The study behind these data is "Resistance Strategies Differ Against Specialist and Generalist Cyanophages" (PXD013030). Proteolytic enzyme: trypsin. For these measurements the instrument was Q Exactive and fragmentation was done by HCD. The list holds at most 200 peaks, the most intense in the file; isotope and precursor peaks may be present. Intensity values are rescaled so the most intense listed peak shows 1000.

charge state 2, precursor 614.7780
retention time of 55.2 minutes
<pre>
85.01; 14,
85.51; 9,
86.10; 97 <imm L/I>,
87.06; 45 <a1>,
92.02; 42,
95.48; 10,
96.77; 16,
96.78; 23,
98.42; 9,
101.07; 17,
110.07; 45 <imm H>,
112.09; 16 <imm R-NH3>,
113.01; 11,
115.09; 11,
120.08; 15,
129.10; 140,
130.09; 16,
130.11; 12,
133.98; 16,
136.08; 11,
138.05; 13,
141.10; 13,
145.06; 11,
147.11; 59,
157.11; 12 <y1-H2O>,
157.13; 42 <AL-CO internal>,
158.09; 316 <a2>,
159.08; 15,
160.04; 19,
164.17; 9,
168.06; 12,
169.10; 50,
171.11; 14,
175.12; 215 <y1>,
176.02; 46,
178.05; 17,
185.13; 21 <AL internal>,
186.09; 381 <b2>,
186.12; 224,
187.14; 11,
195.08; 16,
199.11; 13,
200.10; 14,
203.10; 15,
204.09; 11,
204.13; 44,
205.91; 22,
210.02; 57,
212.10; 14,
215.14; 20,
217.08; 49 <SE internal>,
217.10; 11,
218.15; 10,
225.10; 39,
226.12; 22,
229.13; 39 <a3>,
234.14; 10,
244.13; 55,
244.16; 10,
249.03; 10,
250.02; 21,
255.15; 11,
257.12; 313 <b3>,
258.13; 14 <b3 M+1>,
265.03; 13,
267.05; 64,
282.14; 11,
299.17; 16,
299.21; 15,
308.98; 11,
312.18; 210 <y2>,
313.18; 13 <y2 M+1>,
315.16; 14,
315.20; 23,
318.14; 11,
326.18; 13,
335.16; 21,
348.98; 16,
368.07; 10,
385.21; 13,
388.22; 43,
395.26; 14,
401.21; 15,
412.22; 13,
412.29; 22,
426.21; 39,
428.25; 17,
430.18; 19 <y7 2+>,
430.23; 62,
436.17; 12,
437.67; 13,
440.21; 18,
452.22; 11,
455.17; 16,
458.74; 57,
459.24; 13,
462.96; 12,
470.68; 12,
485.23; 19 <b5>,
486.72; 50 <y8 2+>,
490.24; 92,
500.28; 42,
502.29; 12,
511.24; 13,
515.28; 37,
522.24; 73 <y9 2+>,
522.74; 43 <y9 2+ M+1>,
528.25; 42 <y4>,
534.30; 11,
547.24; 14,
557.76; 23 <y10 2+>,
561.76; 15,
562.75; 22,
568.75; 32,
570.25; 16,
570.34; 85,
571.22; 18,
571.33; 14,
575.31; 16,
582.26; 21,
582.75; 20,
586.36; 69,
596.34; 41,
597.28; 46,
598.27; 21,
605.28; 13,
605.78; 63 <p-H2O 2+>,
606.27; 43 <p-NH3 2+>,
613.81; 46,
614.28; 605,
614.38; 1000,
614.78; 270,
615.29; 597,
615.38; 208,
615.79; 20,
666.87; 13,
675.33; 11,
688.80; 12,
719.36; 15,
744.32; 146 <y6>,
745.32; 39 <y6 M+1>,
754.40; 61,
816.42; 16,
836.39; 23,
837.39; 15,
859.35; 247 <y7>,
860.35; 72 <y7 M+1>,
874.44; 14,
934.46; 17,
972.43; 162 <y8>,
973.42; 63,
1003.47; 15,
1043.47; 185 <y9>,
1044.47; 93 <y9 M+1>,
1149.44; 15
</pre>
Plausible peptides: {"[+57.0215]-GAALDSETDHR": "85%", "something unlisted": "15%"}
Modified residues: carbamidomethylation on the N-terminus | Formula: C48H77N17O21 | Intensity explained: 36% | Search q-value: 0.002 | Observed mass: 1227.541 Da | Order not shown by the fragments: S6-E7, T8-D9